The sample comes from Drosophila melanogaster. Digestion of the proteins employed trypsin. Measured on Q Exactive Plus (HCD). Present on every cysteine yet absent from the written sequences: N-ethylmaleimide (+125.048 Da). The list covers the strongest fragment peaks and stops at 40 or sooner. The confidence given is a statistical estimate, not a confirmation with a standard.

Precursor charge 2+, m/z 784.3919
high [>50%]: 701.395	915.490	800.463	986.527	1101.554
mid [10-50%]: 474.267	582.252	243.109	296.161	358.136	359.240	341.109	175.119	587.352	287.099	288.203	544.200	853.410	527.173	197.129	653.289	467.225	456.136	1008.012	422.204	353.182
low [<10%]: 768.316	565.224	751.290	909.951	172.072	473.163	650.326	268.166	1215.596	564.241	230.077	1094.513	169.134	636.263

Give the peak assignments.
- y(1) +R, 175.119
- y(2) +L, 288.203
- y(3) +A, 359.240
- y(4) +D, 474.267
- y(5) +L, 587.352
- y(6) +N, 701.395
- y(7) +V, 800.463
- y(8) +D, 915.490
- y(9) +A, 986.527
- y(10) +D, 1101.554
- y(11) +N, 1215.596
- b(3) +(pyro)-QIA, 296.161
- b(4) +G, 353.182
- b(5) +N, 467.225
- b(6) +D, 582.252
- b(7) +A, 653.289
- b(8) +D, 768.316
- b(11) +VNL, 1094.513
- b(6)-H2O, 564.241
- b(6)-NH3, 565.224
- b(7)-NH3, 636.263
- b(8)-NH3, 751.290
- a(2), 197.129
- a(3), 268.166
- int. GN, 172.072
- int. ND, 230.077
- int. AGN, 243.109
- int. GND, 287.099
- int. AGND, 358.136

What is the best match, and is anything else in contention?
(pyro)-QIAGNDADVNLDALR
Match probability: 0.99

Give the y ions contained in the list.
y1, y2, y3, y4, y5, y6, y7, y8, y9, y10 and y11.

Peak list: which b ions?
b3, b4, b5, b6, b7, b8 and b11.